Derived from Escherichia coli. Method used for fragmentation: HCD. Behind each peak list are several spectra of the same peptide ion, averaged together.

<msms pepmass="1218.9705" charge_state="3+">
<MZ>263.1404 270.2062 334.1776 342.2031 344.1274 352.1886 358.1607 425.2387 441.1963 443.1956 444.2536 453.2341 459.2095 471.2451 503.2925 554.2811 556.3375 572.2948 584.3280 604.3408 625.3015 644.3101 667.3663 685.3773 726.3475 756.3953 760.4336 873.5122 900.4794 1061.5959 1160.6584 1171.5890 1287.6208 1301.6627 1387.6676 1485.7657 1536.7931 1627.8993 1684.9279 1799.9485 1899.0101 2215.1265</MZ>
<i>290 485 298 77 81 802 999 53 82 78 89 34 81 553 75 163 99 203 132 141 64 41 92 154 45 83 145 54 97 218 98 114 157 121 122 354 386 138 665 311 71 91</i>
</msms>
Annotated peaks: 503.2925 (y5), 604.3408 (y6), 760.4336 (y8), 873.5122 (y9), 1061.5959 (y11), 1160.6584 (y12), 1627.8993 (y17), 1684.9279 (y18), 1799.9485 (y19), 900.4794 (y19²⁺), 1899.0101 (y20), 2215.1265 (y23), 1485.7657 (y30²⁺), 358.1607 (b3), 471.2451 (b4), 584.3280 (b5), 685.3773 (b6), 453.2341 (b4-H2O), 667.3663 (b6-H2O), 556.3375 (a5), 342.2031 (int DII), 344.1274 (int PMD), 443.1956 (int PMDV)
Interpretation: LEDIITPMDVSIIGC(cam)VVN(deam)GPGEALVSTLGVTGGNKK - 90%
PTMs: carbamidomethylation on C15 and deamidation on N18
Molecular formula: C158H268N40O54S2
Explained intensity: 56%
Protein: 4-hydroxy-3-methylbut-2-en-1-yl diphosphate synthase (flavodoxin) (ispG, P62620)
Stretches of unproven order: L1-D3, P7-I13, G14-V16, P20-L24, S26-T27, G29-V30, G32-K36